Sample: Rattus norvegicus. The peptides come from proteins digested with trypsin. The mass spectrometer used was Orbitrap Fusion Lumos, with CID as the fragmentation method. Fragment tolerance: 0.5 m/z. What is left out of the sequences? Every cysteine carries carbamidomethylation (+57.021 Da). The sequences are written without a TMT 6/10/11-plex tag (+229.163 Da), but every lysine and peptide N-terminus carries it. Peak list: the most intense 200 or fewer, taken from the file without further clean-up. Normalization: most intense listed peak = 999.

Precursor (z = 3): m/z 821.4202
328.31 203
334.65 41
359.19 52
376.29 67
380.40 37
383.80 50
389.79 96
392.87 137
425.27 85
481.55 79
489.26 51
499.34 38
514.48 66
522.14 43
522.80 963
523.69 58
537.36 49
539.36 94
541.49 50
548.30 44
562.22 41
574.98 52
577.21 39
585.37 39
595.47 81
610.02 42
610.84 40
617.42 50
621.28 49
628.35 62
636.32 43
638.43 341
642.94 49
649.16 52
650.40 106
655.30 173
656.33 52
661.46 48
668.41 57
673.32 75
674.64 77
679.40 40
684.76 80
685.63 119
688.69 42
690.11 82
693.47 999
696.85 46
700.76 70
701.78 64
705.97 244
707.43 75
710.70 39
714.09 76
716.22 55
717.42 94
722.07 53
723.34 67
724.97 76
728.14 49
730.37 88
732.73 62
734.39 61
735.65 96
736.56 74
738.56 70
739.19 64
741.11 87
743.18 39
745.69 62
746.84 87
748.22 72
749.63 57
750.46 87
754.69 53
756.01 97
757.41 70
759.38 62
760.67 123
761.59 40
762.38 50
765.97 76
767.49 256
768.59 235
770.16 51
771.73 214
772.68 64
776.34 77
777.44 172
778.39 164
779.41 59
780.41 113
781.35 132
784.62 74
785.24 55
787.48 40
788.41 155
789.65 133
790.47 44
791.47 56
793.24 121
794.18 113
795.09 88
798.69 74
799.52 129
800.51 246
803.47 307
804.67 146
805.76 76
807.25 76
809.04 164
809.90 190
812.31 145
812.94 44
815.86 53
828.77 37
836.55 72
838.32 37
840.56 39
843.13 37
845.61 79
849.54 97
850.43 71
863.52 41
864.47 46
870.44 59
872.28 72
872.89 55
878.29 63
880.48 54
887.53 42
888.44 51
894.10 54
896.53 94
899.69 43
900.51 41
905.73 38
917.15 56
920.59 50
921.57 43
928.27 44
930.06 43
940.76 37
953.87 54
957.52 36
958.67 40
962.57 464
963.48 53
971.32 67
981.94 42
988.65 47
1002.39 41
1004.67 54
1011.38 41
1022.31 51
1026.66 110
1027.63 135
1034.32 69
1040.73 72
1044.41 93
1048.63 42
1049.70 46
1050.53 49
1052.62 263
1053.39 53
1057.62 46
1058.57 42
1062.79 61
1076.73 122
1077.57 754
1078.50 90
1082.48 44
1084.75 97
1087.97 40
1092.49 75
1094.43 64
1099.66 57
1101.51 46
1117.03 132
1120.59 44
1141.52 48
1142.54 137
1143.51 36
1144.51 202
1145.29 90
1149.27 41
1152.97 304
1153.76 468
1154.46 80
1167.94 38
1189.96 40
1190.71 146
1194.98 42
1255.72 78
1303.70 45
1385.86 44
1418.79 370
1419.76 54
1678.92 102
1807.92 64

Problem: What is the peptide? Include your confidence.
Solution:
  EYQQALDILDMEEPINRR: firm, 99%

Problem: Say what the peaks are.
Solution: y5 at 655.30, y5++ at 328.31, y6++ at 392.87, y8++ at 522.80, y11++ at 693.47, y17++ at 1052.62, b1 at 359.19, b3 at 650.40, b5 at 849.54, b6 at 962.57, b7 at 1077.57, b8 at 1190.71, b9 at 1303.70, b10 at 1418.79, b12 at 1678.92, b13 at 1807.92, b17++ at 1144.51, y5-NH3 at 638.43, y6-NH3 at 767.49, y7-NH3 at 896.53, y8-NH3 at 1027.63, y9-NH3 at 1142.54, a4 at 750.46, y10+++ or b5++ at 425.27, y5 13C at 656.33, b6 13C at 963.48, b7 13C at 1078.50, y9-NH3 13C at 1143.51, b10 13C at 1419.76

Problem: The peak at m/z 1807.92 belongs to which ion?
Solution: mz=1807.92; ion=b13; description=the first 13 residues (EYQQALDILDMEE), charge 1+

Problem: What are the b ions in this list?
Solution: b1, b3, b5, b6, b7, b8, b9, b10, b12, b13 and b17.

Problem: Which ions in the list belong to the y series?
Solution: y5, y6, y8, y11 and y17.

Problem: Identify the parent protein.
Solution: CDC16 cell division cycle 16 homolog (S. cerevisiae) (Cdc16, Q4V884), residues 85 to 102.